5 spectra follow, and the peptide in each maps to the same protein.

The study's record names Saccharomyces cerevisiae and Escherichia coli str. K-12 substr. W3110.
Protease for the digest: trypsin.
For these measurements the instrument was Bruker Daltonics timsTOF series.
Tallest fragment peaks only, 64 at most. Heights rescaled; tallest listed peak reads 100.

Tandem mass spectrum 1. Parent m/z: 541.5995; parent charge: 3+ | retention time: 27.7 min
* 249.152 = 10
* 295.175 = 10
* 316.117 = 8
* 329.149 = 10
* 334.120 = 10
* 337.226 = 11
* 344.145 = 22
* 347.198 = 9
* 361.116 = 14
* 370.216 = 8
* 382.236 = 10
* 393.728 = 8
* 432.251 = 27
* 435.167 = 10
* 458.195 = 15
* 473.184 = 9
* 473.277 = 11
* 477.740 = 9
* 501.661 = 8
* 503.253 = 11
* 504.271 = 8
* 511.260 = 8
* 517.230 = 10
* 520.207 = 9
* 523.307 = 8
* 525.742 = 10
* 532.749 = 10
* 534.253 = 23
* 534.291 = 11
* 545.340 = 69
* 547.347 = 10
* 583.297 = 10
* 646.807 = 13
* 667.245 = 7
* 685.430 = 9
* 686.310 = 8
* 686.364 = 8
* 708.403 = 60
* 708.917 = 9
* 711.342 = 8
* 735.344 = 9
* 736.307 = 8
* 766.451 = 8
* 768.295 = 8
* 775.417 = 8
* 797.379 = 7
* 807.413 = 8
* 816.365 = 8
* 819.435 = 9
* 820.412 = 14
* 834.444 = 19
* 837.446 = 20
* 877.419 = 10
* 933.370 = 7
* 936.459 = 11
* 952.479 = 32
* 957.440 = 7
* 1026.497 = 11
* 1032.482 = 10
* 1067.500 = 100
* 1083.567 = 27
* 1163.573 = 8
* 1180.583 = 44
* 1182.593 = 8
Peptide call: ALEELDDEYLKER
Confidence: near certain, 99%
Ions assigned: LDD internal at 344.15, y3 at 432.25, ELDD internal at 473.18, y8-NH3²⁺ at 525.74, y8²⁺ at 534.25, EYLK internal at 534.29, y4 at 545.34, y10-NH3²⁺ at 646.81, y5 at 708.40, y6-H2O at 819.44, y6-NH3 at 820.41, y6 at 837.45, y7 at 952.48, y8 at 1067.50, y9 at 1180.58

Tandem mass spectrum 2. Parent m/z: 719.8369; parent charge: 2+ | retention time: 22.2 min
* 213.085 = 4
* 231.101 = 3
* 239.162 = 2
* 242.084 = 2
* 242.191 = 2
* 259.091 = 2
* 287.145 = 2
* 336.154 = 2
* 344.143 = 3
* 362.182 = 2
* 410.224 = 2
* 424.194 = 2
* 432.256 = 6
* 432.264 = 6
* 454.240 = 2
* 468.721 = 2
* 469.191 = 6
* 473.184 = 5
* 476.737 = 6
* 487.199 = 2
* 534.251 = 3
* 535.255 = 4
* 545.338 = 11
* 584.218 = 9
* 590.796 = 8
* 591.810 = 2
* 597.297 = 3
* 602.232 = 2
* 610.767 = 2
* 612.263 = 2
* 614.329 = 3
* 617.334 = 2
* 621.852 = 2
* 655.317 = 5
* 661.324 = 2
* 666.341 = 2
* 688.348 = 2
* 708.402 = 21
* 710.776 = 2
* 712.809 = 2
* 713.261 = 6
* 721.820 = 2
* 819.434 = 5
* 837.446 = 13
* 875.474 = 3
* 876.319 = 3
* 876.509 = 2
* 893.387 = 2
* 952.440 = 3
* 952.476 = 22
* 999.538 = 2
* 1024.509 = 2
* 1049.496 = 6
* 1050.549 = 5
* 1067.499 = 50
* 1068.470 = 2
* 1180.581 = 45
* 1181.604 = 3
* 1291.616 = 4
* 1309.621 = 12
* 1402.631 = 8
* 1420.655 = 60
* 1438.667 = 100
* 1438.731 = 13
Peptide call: EELDDEYLKER
Confidence: near certain, 99%
Ions assigned: a2 at 231.10, b2 at 259.09, LDD internal at 344.14, y6-H2O²⁺ at 410.22, y3 at 432.26, b4-H2O at 469.19, ELDD internal at 473.18, y7²⁺ at 476.74, b4 at 487.20, y8²⁺ at 534.25, y4 at 545.34, b5-H2O at 584.22, y9²⁺ at 590.80, b5 at 602.23, y10²⁺ at 655.32, y5 at 708.40, b6-H2O at 713.26, y6-H2O at 819.43, y6 at 837.45, b7-H2O at 876.32, y7 at 952.48, y8-H2O at 1049.50, y8 at 1067.50, y9 at 1180.58, y10-H2O at 1291.62, y10 at 1309.62, precursor at 1438.67

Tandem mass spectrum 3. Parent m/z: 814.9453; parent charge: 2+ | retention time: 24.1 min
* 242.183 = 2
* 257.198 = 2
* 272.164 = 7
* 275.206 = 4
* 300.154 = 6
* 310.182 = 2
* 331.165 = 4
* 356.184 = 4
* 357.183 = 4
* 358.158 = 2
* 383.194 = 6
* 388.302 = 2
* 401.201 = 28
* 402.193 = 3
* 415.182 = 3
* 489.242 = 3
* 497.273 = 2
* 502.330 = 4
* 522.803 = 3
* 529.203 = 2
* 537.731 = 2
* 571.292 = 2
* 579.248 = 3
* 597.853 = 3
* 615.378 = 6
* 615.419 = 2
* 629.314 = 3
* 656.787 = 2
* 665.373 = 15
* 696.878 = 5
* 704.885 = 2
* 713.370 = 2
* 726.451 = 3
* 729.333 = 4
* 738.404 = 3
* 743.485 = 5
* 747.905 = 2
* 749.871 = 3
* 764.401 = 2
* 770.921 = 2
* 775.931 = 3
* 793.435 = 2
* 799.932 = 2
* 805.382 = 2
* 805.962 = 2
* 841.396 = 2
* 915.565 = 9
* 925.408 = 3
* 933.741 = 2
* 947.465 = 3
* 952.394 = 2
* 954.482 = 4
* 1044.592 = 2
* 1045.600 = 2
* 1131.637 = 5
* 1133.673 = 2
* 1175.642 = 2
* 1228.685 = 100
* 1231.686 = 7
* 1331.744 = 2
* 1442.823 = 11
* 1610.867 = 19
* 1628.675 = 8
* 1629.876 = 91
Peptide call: ADLTPSETAQLNLKK
Confidence: near certain, 99%
Ions assigned: LK internal at 242.18, y2-H2O at 257.20, a3 at 272.16, y2 at 275.21, b3 at 300.15, b4-H2O at 383.19, b4 at 401.20, TPSE internal at 415.18, y4 at 502.33, y9²⁺ at 522.80, y5 at 615.42, y12²⁺ at 665.37, y6-NH3 at 726.45, y6 at 743.49, y14-NH3²⁺ at 770.92, y8 at 915.57, y9 at 1044.59, y9+i at 1045.60, y10 at 1131.64, y11 at 1228.69, y13 at 1442.82

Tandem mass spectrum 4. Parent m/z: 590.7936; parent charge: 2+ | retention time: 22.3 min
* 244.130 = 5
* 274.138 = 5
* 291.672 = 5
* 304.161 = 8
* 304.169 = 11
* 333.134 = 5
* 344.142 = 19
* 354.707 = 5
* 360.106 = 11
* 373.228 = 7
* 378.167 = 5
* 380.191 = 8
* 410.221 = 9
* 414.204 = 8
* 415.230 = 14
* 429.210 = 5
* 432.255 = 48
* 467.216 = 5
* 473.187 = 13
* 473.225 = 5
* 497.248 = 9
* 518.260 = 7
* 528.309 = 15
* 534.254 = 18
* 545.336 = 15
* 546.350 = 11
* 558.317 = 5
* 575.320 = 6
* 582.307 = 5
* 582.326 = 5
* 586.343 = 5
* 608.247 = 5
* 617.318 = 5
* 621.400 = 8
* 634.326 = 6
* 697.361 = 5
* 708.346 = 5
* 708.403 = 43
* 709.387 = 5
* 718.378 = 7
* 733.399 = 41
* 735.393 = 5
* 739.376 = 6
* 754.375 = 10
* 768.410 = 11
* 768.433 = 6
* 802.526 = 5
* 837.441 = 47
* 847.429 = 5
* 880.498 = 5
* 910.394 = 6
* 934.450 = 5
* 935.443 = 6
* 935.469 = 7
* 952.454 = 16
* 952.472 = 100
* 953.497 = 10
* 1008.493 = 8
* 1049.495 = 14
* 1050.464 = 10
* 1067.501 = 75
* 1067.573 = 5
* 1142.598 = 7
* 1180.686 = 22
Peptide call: LDDEYLKER
Confidence: near certain, 99%
Ions assigned: y2 at 304.16, b3 at 344.14, y5²⁺ at 354.71, DDE internal at 360.11, y6-H2O²⁺ at 410.22, y3-NH3 at 415.23, y3 at 432.26, b4 at 473.19, y4-NH3 at 528.31, y8²⁺ at 534.25, y4 at 545.34, y5 at 708.40, y6 at 837.44, y7-H2O at 934.45, y7-NH3 at 935.44, y7 at 952.47, y8-H2O at 1049.50, y8-NH3 at 1050.46, y8 at 1067.50

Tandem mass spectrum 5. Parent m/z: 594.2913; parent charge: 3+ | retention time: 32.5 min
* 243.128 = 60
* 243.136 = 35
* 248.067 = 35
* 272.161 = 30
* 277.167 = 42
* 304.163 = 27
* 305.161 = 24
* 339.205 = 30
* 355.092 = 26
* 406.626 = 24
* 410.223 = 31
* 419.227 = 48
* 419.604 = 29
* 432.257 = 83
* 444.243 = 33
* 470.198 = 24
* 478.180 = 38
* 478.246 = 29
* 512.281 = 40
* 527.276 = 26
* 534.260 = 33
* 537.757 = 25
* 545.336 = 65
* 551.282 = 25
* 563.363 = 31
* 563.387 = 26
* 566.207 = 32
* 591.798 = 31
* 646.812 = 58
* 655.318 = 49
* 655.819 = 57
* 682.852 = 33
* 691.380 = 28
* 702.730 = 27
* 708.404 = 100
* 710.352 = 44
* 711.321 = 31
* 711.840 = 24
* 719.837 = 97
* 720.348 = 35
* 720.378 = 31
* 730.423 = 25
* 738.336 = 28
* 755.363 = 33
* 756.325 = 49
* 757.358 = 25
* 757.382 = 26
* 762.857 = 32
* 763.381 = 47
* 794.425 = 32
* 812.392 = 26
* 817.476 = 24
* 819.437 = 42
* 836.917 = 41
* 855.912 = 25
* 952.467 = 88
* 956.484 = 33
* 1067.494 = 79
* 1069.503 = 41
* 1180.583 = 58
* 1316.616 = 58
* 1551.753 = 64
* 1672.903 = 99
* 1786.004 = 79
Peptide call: ASALEELDDEYLKER
Confidence: near certain, 99%
Ions assigned: SAL internal at 272.16, y2 at 304.16, y6-H2O²⁺ at 410.22, y6²⁺ at 419.23, y3 at 432.26, y8²⁺ at 534.26, y4 at 545.34, y10²⁺ at 655.32, y10²⁺+i at 655.82, y5-NH3 at 691.38, y5 at 708.40, y11-NH3²⁺ at 711.32, y11²⁺ at 719.84, y6-H2O at 819.44, y7 at 952.47, y8 at 1067.49, y9 at 1180.58, y12 at 1551.75

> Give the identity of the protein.
Phosphoenolpyruvate-protein phosphotransferase (ptsI, P08839, Escherichia coli).

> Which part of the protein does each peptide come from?
ASALEELDDEYLKER (112-126), ALEELDDEYLKER (114-126), EELDDEYLKER (116-126), LDDEYLKER (118-126), ADLTPSETAQLNLKK (161-175).

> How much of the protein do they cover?
Residue count: 30 covered of 575 total (5%).